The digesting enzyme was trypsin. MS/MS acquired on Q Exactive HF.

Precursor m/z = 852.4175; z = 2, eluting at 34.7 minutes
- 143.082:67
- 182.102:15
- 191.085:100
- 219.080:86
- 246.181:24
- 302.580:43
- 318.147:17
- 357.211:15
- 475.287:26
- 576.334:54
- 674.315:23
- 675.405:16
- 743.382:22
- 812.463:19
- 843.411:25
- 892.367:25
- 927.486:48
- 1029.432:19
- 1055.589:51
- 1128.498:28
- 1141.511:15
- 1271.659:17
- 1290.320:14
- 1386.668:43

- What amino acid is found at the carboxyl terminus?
  Lysine [K].

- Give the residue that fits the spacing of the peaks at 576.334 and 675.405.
  The gap equals 99.071 and corresponds to valine (V), which has a residue mass of 99.068.

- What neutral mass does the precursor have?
  Result 1702.820 Da; calc: (m/z − 1.00728) × 2.

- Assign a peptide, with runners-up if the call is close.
  SMVDSEKDHVTTQVK
Probability correct: 0.99

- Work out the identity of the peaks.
  y2 at 246.181 | y4 at 475.287 | y5 at 576.334 | y6 at 675.405 | y7 at 812.463 | y8 at 927.486 | y9 at 1055.589 | y11 at 1271.659 | y13^2 at 743.382 | b2 at 219.080 | b3 at 318.147 | b8 at 892.367 | b9 at 1029.432 | b10 at 1128.498 | y3-NH3 at 357.211 | a2 at 191.085 | precursor-H2O^2 at 843.411

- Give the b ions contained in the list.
  b2, b3, b8, b9 and b10.

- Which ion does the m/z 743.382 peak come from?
  Peak at m/z 743.382, assigned y13^2: the last 13 residues (VDSEKDHVTTQVK), charge 2+.